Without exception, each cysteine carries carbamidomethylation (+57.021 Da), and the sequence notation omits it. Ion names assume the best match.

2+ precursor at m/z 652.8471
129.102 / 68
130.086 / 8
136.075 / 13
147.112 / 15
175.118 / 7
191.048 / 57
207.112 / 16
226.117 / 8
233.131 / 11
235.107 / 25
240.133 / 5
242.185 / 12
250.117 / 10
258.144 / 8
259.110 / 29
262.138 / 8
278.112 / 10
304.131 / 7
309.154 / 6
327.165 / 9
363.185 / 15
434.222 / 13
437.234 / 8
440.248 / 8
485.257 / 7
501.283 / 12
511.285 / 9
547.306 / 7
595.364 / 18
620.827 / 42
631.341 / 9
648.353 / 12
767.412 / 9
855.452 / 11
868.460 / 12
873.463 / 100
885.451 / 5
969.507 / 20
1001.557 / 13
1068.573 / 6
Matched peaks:
mz,ion
147.112,y1+
363.185,y3+
434.222,y4+
547.306,y5+
648.353,y6+
873.463,y8+
437.234,y8++
1001.557,y9+
501.283,y9++
191.048,b1+
304.131,b2+
129.102,y1-H2O+
130.086,y1-NH3+
258.144,y2-H2O+
855.452,y8-H2O+
240.133,b2-CH4SO+
226.117,internal PQ
242.185,internal IK
309.154,internal PQT-H2O
327.165,internal PQT
440.248,internal PQTL
511.285,internal PQTLA
Candidate: (carb)-M(ox)IKPQTLASEK, near certain
Modified residues: carbamylation on the N-terminus and oxidation on M1; Elemental formula: C55H97N15O19S; Precursor mass error: -0.7 ppm; Source protein: Peroxiredoxin-like 2A (PRXL2A, Q9BRX8); Residues: 218-228; Organism: Homo sapiens; Stretches of unproven order: P4-Q5, S9-E10

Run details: Sample: Homo sapiens. The digestion used trypsin. Fragmentation: HCD.